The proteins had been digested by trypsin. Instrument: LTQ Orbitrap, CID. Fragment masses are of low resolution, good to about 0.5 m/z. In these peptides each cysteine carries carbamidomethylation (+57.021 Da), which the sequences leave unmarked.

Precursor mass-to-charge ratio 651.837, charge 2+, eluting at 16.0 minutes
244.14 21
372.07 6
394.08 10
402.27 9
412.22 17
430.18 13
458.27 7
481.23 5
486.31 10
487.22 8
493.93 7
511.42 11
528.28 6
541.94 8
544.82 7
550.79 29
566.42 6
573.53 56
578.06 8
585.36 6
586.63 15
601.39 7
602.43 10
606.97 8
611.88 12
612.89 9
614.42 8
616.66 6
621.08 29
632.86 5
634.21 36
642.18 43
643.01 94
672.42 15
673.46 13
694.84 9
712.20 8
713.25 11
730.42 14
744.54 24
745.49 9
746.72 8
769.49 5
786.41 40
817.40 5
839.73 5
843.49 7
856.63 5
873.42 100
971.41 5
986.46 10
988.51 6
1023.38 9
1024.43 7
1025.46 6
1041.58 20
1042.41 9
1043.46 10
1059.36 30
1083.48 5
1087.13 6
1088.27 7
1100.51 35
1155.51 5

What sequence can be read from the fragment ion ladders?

The precursor sits at m/z 651.837 with charge 2+, so the neutral mass is 1301.659 Da.

y series, read from the C-terminus, beginning at water plus a proton (19.018):
y2 244.14: +225.12 = tentatively K/Q + P, order unknown
y ion 372.07: +127.93 = tentatively K/Q, or A + G, order unknown
y ion 486.31: +114.24 = N
y ion 573.53: +87.22 = S
y ion 672.42: +98.89 = V
y ion 786.41: +113.99 = N
y ion 873.42: +87.01 = S
y ion 986.46: +113.04 = L/I
y ion 1043.46: +57.00 = G
y ion 1100.51: +57.05 = G
Subtracting the last y ion from MH+: 202.16 = tentatively A + M, or D + S, or T + T, order unknown

b ladder (N-terminus first), start = proton (1.007):
b ion 430.18: +429.17 = an unresolved gap
b ion 730.42: +300.24 = tentatively H + Y, or N + W, order unknown
b ion 817.40: +86.98 = S
b ion 988.51: +171.11 = tentatively G + N, order unknown
b ion 1059.36: +70.85 = A
Final b -> MH+ less water: 225.30 = tentatively K/Q + P, order unknown

Across the two ladders, b 988.51 to the complement of y 372.07: 56.91 = G

What the steps support is {202.16}GGLSNVSNGA{225.12}; they leave the rest open. L = Leu or Ile.

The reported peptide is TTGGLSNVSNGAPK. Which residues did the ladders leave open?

The gap of 202.16 is TT, calculated 202.095.
The gap of 225.12 is PK, calculated 225.148.
Whole peptide: calculated 1301.658 Da, measured 1301.659.

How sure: 99%
Fragment assignments: y9 873.42 | p-H2O++ 643.01 | y6 573.53 | y8 786.41 | y12 1100.51 | b12 1059.36 | y12++ 550.79 | y2 244.14 | b12-H2O 1041.58 | b5-H2O 412.22 | y7 672.42 | b8 730.42 | b5 430.18 | b8-NH3 713.25 | y5 486.31 | y10 986.46 | y11 1043.46 | y8++ 394.08 | a5 402.27 | b12-H2O 13C 1042.41 | b7-NH3 614.42 | b8-H2O 712.20 | y13++ 601.39 | y10++ 493.93 | y4 372.07 | b11 988.51 | b9 817.40 | b11-NH3 971.41 | y12-NH3 1083.48 | y8-NH3 769.49